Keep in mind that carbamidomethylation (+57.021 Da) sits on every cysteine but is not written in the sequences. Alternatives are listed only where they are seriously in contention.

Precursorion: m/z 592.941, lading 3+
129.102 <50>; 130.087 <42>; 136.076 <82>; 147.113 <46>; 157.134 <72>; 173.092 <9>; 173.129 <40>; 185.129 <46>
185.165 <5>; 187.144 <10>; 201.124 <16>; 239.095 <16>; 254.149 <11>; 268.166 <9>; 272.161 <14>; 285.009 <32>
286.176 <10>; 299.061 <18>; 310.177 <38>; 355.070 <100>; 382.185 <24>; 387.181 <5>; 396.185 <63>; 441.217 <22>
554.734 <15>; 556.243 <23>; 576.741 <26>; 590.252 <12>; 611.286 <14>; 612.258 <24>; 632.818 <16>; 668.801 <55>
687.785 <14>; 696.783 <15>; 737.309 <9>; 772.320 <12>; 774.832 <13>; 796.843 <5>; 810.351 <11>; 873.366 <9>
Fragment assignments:
- 147.11: y(1) +K
- 310.18: y(2) +Y
- 441.22: y(3) +M
- 556.24: y(4) +D
- 772.32: y(6) +TD
- 873.37: y(7) +T
- 696.78: y(12)++
- 796.84: y(14)++ +TV
- 185.13: b(2) +LA
- 286.18: b(3) +T
- 129.10: y(1)-H2O
- 130.09: y(1)-NH3
- 687.79: y(12)-H2O++
- 737.31: y(13)-H2O++
- 268.17: b(3)-H2O
- 157.13: a(2)
- 173.09: int AT
- 173.13: int TV-CO
- 201.12: int TV
- 254.15: int ATV-H2O
- 272.16: int ATV
- 136.08: immonium Y
Sequence: LATVAAPELTTDDMYK + a calcium ion in place of two protons (+37.947 Da) (site open)
Confidence: 0.90
Source protein: Uncharacterized protein (DPMN_026950, A0A9D4RET4)
Observed mass: 1775.801 Da

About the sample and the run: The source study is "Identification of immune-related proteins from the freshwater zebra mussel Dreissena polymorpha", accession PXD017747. Source species: Dreissena polymorpha. Enzymatic digestion was performed using trypsin. MS used: Q Exactive HF.